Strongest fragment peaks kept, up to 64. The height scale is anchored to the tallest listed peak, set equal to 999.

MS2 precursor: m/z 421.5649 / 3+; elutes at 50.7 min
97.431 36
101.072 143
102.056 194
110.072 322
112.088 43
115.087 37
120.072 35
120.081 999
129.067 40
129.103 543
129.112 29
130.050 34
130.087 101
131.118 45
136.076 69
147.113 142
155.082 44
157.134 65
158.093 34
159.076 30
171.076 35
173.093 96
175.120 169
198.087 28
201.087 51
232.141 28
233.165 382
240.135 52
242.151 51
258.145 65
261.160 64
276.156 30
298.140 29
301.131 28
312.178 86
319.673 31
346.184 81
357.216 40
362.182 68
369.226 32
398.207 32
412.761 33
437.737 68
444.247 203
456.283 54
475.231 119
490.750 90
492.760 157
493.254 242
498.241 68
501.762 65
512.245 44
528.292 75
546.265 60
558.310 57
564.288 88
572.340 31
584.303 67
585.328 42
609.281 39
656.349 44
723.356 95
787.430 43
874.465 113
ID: FLQSSQKPAEK
Confidence: confident, 99%
Formula: C56H91N15O18; Precursor mass error: +4.9 ppm; Share of listed intensity explained: 62%; Cleavages seen: 8 of 10; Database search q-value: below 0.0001; Source protein: Paraneoplastic antigen-like protein 5 (Pnma5, Q5DTT8); Location: 249-259; Taxon: Mus musculus; Precursor neutral mass: 1261.673 Da; Order not fixed by the main ion series: S5-Q6, P8-A9
Explained peaks: 147.113: y1, 276.156: y2, 444.247: y4, 572.340: y5, 787.430: y7, 874.465: y8, 437.737: y8^2, 501.762: y9^2, 558.310: y10^2, 261.160: b2, 129.103: y1-H2O, 130.087: y1-NH3, 258.145: y2-H2O, 492.760: y9-H2O^2, 493.254: y9-NH3^2, 546.265: b5-NH3, 233.165: a2, 173.093: internal AE-CO, 201.087: internal AE, 242.151: internal LQ, 298.140: internal PAE, 101.072: Q immonium, 102.056: E immonium, 120.081: F immonium

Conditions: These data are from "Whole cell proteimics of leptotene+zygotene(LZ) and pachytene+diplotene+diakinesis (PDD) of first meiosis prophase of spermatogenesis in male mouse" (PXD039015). The analysed material came from Mus musculus. Proteins were cut into peptides with trypsin. Note that the data were acquired on Q Exactive Plus with HCD fragmentation.